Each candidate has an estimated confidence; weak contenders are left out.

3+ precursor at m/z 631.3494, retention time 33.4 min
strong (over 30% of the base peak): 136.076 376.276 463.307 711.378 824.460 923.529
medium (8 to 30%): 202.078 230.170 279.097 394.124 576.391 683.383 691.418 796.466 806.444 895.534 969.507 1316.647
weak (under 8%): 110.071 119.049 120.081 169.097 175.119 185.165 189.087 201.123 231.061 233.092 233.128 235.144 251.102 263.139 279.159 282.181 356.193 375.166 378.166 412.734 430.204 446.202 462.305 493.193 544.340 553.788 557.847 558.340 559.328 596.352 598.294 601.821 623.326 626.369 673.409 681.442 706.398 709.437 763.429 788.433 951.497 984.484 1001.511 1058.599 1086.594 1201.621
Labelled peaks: 136.076 is imm. Y, 169.097 is int PA, 189.087 is a2, 201.123 is int LS, 230.170 is cleaved tag, 231.061 is int DD, 235.144 is int VY-CO, 251.102 is int YD-CO, 263.139 is int VY, 279.097 is int YD, 282.181 is int PAL, 356.193 is b7^2+, 376.276 is y1, 378.166 is int VYD, 394.124 is int YDD, 412.734 is b8^2+, 430.204 is b4, 463.307 is y2, 493.193 is int VYDD, 576.391 is y3, 598.294 is b6, 673.409 is y4-H2O, 683.383 is a7, 691.418 is y4, 711.378 is b7, 788.433 is y5-H2O, 796.466 is a8, 806.444 is y5, 824.460 is b8, 895.534 is a9, 923.529 is b9, 951.497 is y6-H2O, 969.507 is y6, 1058.599 is a10, 1086.594 is b10, 1201.621 is b11, 1316.647 is b12
Putative IDs:
* DTGRPALIVYDDLSK[+229.1629] [0.99]
Modifications: a TMT 6/10/11-plex tag on K15
Precursor error: +0.5 ppm
Intensity explained: 88%
Bond coverage: 10 of 14
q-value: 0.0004
Order taken from the database: D1-R4, P5-A6

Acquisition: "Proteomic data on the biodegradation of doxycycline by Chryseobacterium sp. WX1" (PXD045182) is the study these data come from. The biological material was derived from Chryseobacterium sp. P567. Recorded for this sample: strain: WX1; material: cells; time: 24 h; medium: doxycycline degradation medium. Digestion was done with trypsin. The mass spectrometer used was Orbitrap Exploris 480, with HCD as the fragmentation method.